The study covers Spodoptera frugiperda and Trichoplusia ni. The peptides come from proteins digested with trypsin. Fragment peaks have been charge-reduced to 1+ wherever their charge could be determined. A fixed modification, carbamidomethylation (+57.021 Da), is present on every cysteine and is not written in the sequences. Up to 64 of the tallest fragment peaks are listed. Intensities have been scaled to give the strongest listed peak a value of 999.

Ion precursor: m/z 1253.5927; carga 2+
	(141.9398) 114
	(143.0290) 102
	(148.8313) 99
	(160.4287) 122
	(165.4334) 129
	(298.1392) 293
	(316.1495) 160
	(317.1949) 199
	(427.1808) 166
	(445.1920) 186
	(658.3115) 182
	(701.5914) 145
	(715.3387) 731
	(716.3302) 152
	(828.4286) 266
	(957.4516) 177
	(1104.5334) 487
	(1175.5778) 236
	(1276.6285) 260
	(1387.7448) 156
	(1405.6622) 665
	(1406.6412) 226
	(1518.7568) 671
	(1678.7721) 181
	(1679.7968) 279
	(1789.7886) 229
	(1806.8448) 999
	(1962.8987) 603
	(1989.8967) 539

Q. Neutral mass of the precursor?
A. A neutral mass of 2505.171 Da follows from (m/z − 1.00728) × 2.

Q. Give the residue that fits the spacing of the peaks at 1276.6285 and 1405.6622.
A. Gap 129.0337: glutamate (E), residue mass 129.0426.

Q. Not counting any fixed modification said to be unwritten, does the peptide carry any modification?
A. No reportable modification.

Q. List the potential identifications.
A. ESVEVGVQCIETAFELGPEDAAR, probability 99%

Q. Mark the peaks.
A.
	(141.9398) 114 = ?
	(143.0290) 102 = ?
	(148.8313) 99 = ?
	(160.4287) 122 = ?
	(165.4334) 129 = ?
	(298.1392) 293 = b3-H2O
	(316.1495) 160 = b3
	(317.1949) 199 = y3
	(427.1808) 166 = b4-H2O
	(445.1920) 186 = b4
	(658.3115) 182 = y6
	(701.5914) 145 = ?
	(715.3387) 731 = y7
	(716.3302) 152 = ?
	(828.4286) 266 = y8
	(957.4516) 177 = y9
	(1104.5334) 487 = y10
	(1175.5778) 236 = y11
	(1276.6285) 260 = y12
	(1387.7448) 156 = ?
	(1405.6622) 665 = y13
	(1406.6412) 226 = ?
	(1518.7568) 671 = y14
	(1678.7721) 181 = b15
	(1679.7968) 279 = ?
	(1789.7886) 229 = y16-NH3
	(1806.8448) 999 = y16
	(1962.8987) 603 = y18
	(1989.8967) 539 = ?

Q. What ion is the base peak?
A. The peak at m/z 1806.8448 is assigned to y16, which represents the last 16 residues (QCIETAFELGPEDAAR), charge 1+.

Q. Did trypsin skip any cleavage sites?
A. Missed cleavages: none.